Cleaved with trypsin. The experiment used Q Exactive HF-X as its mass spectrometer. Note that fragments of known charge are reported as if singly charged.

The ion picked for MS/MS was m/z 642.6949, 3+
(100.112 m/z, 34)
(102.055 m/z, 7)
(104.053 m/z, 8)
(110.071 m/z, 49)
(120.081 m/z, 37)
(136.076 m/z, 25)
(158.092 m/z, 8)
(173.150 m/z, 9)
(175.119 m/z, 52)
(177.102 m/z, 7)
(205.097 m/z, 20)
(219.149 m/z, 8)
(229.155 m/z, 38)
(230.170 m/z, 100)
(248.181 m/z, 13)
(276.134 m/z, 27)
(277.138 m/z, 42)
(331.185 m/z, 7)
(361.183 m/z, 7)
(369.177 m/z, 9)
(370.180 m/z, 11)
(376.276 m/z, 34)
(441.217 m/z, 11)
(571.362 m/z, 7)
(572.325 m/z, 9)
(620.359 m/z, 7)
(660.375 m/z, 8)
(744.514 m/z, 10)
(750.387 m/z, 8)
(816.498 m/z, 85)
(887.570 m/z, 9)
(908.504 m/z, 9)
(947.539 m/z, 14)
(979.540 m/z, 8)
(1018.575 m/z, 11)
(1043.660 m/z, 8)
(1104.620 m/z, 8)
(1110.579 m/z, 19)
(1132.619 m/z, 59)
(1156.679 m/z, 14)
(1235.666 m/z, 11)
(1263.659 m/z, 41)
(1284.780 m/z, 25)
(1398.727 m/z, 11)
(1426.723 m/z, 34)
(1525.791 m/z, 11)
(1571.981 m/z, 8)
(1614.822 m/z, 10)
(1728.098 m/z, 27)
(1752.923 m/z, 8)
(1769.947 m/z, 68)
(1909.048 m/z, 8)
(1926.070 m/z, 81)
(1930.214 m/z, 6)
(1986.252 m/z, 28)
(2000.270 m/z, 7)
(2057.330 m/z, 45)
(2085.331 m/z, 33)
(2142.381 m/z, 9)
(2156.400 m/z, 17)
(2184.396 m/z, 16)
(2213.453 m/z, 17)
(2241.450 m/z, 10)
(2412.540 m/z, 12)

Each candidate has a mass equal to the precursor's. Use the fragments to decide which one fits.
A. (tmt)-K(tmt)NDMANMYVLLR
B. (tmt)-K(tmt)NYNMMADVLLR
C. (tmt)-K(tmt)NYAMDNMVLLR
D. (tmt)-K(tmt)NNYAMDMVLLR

Pick A, (tmt)-K(tmt)NDMANMYVLLR.

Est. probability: 0.99
Marked peaks: whole tag 230.170, b3 816.498, parent 1926.070, b6 1132.619, y1 175.119, b7 1263.659, b8 1426.723, Y immonium 136.076, y9 1110.579, b4 947.539, b9 1525.791, b5 1018.575, a7 1235.666, a8 1398.727, y7 908.504, y1-NH3 158.092, y8 979.540, a6 1104.620, M immonium 104.053